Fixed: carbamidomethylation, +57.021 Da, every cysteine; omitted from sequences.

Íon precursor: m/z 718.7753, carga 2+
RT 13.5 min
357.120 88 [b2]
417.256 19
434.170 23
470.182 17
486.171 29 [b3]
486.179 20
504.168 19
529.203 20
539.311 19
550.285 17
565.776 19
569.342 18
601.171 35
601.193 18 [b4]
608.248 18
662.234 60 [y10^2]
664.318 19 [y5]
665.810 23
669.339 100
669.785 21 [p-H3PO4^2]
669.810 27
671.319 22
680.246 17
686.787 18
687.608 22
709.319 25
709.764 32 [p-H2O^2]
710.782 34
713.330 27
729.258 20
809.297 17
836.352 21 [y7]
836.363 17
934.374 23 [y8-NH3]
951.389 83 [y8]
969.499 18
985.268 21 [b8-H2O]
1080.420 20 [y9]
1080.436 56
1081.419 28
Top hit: IY[Phospho]EDGDDDMKR
Est. probability: 0.99
Mods: phosphorylation on Y2 | Theoretical neutral mass: 1435.5327 Da | Precursor mass error: +2.3 ppm | Intensity explained: 38% | Backbone bonds with an ion: 5 of 10 | Protein's organism: Homo sapiens

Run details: In terms of species, the sample is from Homo sapiens. Experimental condition: strain: HEK293T; material: cell lysate; extract: TiO2 phosphopeptide enrichment. Protease: trypsin.